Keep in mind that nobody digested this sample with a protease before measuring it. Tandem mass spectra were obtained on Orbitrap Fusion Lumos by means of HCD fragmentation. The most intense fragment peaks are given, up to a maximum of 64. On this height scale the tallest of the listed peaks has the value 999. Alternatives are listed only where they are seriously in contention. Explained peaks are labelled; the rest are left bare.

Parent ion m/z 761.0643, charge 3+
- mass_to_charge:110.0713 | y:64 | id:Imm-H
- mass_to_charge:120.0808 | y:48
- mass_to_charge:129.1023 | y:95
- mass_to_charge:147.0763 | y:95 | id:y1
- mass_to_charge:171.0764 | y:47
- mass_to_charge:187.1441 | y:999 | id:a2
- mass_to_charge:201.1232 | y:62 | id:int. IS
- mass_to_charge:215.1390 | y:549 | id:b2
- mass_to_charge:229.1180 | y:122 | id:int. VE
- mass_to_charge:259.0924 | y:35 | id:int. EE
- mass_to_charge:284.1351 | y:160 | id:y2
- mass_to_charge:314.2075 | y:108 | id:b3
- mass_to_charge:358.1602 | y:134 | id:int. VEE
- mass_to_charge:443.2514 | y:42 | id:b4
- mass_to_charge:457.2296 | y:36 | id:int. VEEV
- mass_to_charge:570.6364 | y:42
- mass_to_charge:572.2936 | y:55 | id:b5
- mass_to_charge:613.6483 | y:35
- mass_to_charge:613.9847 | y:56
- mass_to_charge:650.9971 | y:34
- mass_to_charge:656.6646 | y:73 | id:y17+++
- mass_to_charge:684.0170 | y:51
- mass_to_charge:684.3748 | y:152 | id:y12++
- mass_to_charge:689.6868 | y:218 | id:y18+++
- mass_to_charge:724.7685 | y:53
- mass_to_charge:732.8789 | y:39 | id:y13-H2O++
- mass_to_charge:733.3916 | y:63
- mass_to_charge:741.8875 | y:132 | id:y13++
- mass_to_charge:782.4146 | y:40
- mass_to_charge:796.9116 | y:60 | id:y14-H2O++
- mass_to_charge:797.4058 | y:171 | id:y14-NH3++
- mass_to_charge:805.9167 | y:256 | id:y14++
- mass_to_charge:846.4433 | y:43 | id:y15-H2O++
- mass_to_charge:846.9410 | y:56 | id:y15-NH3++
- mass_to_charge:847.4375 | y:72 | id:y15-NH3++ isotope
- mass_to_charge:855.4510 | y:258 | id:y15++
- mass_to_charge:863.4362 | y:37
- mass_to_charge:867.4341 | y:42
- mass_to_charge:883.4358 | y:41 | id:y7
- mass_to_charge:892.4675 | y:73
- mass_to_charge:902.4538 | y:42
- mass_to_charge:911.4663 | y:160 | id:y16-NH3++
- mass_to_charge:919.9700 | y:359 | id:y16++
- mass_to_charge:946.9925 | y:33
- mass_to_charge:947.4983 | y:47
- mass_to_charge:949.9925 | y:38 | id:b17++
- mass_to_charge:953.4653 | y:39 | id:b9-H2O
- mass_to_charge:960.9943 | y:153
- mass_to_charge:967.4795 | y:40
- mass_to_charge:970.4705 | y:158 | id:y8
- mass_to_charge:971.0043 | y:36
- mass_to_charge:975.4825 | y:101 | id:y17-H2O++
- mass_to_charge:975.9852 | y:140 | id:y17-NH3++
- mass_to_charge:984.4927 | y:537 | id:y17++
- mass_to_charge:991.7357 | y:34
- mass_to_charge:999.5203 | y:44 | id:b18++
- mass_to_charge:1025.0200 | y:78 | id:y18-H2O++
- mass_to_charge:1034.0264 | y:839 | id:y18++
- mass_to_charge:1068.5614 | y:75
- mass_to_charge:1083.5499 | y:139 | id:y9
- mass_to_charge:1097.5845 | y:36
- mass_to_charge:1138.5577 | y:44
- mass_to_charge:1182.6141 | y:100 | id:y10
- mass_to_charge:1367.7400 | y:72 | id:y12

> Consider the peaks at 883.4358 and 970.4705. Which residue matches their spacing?
For a gap of 87.0347, the match is serine (S), with residue mass 87.0320.

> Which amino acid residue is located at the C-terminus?
Q (glutamine).

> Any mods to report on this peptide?
Modifications to report: none.

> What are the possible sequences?
TIVEEVQDGKVISSREQVHQ (prob. 99%)